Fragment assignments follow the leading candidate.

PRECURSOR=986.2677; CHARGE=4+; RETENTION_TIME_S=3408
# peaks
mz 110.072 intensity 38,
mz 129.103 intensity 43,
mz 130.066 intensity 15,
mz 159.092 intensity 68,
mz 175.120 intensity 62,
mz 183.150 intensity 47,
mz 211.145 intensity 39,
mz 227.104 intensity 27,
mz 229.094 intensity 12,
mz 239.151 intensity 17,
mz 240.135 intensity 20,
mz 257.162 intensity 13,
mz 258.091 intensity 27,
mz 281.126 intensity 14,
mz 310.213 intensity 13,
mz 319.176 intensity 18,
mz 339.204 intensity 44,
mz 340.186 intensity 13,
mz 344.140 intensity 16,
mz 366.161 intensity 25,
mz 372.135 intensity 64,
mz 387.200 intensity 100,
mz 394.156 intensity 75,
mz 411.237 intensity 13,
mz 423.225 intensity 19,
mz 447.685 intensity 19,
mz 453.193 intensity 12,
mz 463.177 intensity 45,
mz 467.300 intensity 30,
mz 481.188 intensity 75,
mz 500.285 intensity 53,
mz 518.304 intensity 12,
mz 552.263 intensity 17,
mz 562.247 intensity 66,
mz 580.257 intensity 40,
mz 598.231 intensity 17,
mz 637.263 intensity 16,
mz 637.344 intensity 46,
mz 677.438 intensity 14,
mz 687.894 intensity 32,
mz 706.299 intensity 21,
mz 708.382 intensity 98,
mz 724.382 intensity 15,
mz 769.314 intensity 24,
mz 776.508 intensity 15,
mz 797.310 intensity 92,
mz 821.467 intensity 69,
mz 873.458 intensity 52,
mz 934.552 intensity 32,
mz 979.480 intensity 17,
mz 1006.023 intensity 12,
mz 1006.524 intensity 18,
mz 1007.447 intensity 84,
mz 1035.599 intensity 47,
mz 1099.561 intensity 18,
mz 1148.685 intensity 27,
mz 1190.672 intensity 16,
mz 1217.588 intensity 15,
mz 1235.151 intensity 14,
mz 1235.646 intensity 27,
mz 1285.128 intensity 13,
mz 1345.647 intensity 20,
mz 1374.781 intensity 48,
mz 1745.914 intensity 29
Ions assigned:
- y1, 175.120
- y3, 387.200
- y4, 500.285
- y5, 637.344
- y5(2+), 319.176
- y6, 708.382
- y7, 821.467
- y7(2+), 411.237
- y8, 934.552
- y9, 1035.599
- y9(2+), 518.304
- y10, 1148.685
- y12, 1374.781
- y12(2+), 687.894
- y15, 1745.914
- y15(2+), 873.458
- y21(2+), 1235.151
- b3, 394.156
- b4, 481.188
- b5, 580.257
- b7, 797.310
- b8(2+), 447.685
- b9, 1007.447
- b11, 1217.588
- b12, 1345.647
- b18(2+), 1006.023
- b4-H2O, 463.177
- b5-H2O, 562.247
- a3, 366.161
- a4, 453.193
- a5, 552.263
- a7, 769.314
- internal-PL-CO, 183.150
- internal-PL, 211.145
- internal-PE, 227.104
- internal-NN, 229.094
- internal-QK, 257.162
- internal-C[Carbamidomethyl]P, 258.091
- internal-PLV, 310.213
- internal-PLQ, 339.204
- internal-PEL, 340.186
- internal-PC[Carbamidomethyl]N, 372.135
- internal-PLQK, 467.300
- internal-PC[Carbamidomethyl]NPE, 598.231
- internal-PLPLQK, 677.438
- internal-PLVNNW, 724.382
- imm. H, 110.072
- imm. W, 159.092
- b18(2+) M+1, 1006.524
- y21(2+) M+1, 1235.646
Call: C[Pyro-carbamidomethyl]LHSVGC[Carbamidomethyl]PLPLQKPLVNNWPC[Carbamidomethyl]NPELTLIAHLPDR - 0.40
Neutral mass: 3941.042 Da

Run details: Material from Homo sapiens was analysed. Protein digestion was performed with trypsin. Acquisition details: instrument Q Exactive, fragmentation HCD.